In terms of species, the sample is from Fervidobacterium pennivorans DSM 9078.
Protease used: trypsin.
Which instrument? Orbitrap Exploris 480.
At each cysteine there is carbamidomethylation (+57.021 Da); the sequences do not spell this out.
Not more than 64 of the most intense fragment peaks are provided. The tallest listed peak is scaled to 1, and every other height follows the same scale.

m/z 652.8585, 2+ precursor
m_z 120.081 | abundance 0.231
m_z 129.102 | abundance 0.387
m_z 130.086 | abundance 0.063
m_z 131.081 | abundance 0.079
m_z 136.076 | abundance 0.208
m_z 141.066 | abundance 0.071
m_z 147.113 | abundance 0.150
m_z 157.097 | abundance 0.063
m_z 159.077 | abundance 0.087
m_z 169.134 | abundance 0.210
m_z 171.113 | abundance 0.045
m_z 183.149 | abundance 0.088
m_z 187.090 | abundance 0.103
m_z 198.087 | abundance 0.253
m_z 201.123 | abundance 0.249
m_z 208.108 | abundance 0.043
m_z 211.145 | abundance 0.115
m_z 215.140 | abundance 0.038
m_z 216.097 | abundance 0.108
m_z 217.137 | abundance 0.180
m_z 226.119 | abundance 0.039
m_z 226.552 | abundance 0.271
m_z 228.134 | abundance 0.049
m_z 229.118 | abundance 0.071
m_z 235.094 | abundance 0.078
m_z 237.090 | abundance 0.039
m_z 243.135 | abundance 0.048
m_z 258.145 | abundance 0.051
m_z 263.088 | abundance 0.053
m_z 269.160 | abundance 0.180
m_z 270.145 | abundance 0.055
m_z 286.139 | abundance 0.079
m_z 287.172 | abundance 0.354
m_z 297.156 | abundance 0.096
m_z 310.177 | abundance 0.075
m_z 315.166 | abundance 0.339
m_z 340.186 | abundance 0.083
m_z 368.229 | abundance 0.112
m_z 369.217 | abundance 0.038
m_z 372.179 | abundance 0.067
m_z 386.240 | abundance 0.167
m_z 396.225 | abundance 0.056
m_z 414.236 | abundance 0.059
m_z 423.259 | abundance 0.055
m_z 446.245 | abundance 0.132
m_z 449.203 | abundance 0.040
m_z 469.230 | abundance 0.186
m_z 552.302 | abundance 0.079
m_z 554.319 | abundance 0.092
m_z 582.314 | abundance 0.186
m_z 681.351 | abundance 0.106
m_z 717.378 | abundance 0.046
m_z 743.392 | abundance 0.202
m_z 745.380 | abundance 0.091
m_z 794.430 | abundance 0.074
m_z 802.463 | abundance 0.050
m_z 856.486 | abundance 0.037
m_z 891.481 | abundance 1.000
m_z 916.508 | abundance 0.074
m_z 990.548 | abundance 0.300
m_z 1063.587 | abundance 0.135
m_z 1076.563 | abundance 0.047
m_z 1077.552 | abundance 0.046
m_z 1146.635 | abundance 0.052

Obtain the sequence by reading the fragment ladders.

The precursor has m/z 652.8585 and charge 2+, which gives a neutral mass of 1303.702 Da.

Beginning at water plus a proton (19.018), read the y ions from the C-terminus:
y1 147.113: +128.095 = K
y2 310.177: +163.064 = Y
y3 423.259: +113.082 = L/I
y4 552.302: +129.043 = E
y5 681.351: +129.049 = E
y6 794.430: +113.079 = L/I
y7 891.481: +97.051 = P
y8 990.548: +99.067 = V
y ion 1146.635: +156.087 = perhaps R, or G + V (order unknown)
Gap from the last y ion to MH+: 158.07 = perhaps A + S, or G + T (order unknown)

We read the b series from the N-terminus, starting from a proton (1.007):
b2 159.077: +158.070 = perhaps A + S, or G + T (order unknown)
b3 216.097: +57.020 = G
b4 315.166: +99.069 = V
b5 414.236: +99.070 = V

These steps get as far as <158.070>GVVPLEELYK, leaving the gaps open. Each L may be isoleucine.

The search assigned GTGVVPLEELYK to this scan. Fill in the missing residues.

158.070 = GT (calculated 158.069)
The whole peptide comes to 1303.702 Da, against 1303.702 measured.

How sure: 99%
Marked peaks: y1-H2O at 129.102 | y1-NH3 at 130.086 | a2 at 131.081 | Imm-Y at 136.076 | b2-H2O at 141.066 | y1 at 147.113 | internal-GV at 157.097 | b2 at 159.077 | internal-PL-CO at 183.149 | b3-H2O at 198.087 | internal-PL at 211.145 | internal-LE-CO at 215.140 | b3 at 216.097 | internal-LE at 243.135 | internal-TGV at 258.145 | a4 at 287.172 | b4-H2O at 297.156 | y2 at 310.177 | b4 at 315.166 | internal-PLE at 340.186 | internal-LEE at 372.179 | a5 at 386.240 | b5-H2O at 396.225 | b5 at 414.236 | y3 at 423.259 | y7 2+ at 446.245 | internal-PLEE at 469.230 | y4 at 552.302 | internal-PLEEL at 582.314 | y5 at 681.351 | internal-PLEELY at 745.380 | y6 at 794.430 | y7 at 891.481 | y8 at 990.548 | y10 at 1146.635
Likely co-fragmented peptide: DIGYLPGALEEK/2 at m/z 652.84, with b2 at 229.118 | b3 at 286.139 | b4 at 449.203 | y7 at 743.392 | y10 at 1076.563